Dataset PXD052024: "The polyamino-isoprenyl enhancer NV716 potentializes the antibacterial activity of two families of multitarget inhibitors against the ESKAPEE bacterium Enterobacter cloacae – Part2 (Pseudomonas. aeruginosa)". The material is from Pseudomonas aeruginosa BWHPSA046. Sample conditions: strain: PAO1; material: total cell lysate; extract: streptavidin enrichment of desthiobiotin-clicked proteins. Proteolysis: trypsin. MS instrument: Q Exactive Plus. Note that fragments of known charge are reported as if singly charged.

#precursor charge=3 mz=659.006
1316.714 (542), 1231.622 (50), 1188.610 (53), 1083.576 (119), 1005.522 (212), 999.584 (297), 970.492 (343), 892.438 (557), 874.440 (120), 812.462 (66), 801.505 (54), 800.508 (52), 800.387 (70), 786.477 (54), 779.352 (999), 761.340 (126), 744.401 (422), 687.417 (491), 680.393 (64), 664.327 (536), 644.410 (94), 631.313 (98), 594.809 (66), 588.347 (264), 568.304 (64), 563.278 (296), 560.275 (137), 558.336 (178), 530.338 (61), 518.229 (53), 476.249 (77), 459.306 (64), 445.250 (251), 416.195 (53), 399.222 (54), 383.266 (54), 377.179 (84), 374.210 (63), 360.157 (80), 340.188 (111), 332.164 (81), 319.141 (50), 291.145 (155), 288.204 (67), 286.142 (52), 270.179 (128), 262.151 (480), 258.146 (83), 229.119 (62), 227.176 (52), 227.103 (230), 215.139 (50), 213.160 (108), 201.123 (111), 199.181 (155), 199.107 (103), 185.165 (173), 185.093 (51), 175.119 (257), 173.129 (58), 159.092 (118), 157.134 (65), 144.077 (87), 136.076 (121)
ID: LLM[Oxidation]AIGEPELLDTSVDSR (confidence 99%)
Mods: oxidation on M3 | Explained intensity: 59% | Bonds covered: 14 of 17 | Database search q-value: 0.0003 | Precursor neutral mass: 1973.996 Da | Residues whose order the peaks leave open: G6-E7, P8-E9
Peaks accounted for: 175.119 y1 | 199.107 internal EP-CO | 199.181 a2 | 201.123 internal LD-CO | 227.103 internal EP | 227.176 b2 | 229.119 internal LD | 262.151 y2 | 332.164 internal LM[Oxidation]A | 340.188 internal PEL | 360.157 y3-NH3 | 374.210 b3 | 377.179 y3 | 445.250 b4 | 476.249 y4 | 530.338 a5 | 558.336 b5 | 563.278 y5 | 664.327 y6 | 744.401 b7 | 761.340 y7-H2O | 779.352 y7 | 892.438 y8 | 970.492 b9 | 1005.522 y9 | 1083.576 b10 | 1231.622 y11